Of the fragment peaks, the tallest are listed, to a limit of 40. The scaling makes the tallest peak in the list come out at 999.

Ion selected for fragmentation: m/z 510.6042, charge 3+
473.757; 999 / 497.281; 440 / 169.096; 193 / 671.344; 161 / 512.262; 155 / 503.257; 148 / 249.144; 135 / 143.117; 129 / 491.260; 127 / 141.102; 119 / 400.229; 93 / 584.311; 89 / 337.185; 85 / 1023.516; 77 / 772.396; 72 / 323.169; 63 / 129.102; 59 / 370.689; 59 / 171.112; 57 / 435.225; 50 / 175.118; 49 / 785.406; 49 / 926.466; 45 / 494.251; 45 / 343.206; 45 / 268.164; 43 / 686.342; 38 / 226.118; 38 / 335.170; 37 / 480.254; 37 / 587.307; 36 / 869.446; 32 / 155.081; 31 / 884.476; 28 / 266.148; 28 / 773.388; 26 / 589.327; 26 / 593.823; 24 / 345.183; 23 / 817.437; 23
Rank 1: GLPAPAPGPTSSPGPAR, 99%
Modifications: none
Formula: C67H108N20O21
Protein: Tetratricopeptide repeat protein 9B (TTC9B, Q8N6N2)
Organism: Homo sapiens
Peak labels:
473.757; 999 unknown / 497.281; 440 y5 / 169.096; 193 internal-PA / 671.344; 161 y7 / 512.262; 155 y11^2+ / 503.257; 148 y11-H2O^2+ / 249.144; 135 y5^2+ / 143.117; 129 a2 / 491.260; 127 internal-PAPAPG / 141.102; 119 internal-PA-CO / 400.229; 93 y4 / 584.311; 89 y6 / 337.185; 85 internal-PAPA / 1023.516; 77 y11 / 772.396; 72 y8 / 323.169; 63 internal-PAPG / 129.102; 59 unknown / 370.689; 59 unknown / 171.112; 57 b2 / 435.225; 50 y9^2+ / 175.118; 49 y1 / 785.406; 49 unknown / 926.466; 45 y10 / 494.251; 45 unknown / 343.206; 45 y3 / 268.164; 43 b3 / 686.342; 38 unknown / 226.118; 38 internal-APG / 335.170; 37 unknown / 480.254; 37 y5-NH3 / 587.307; 36 y13-H2O^2+ / 869.446; 32 y9 / 155.081; 31 internal-PG / 884.476; 28 unknown / 266.148; 28 internal-PAP / 773.388; 26 unknown / 589.327; 26 unknown / 593.823; 24 unknown / 345.183; 23 unknown / 817.437; 23 unknown

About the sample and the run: organism=Homo sapiens. Fragmentation: HCD.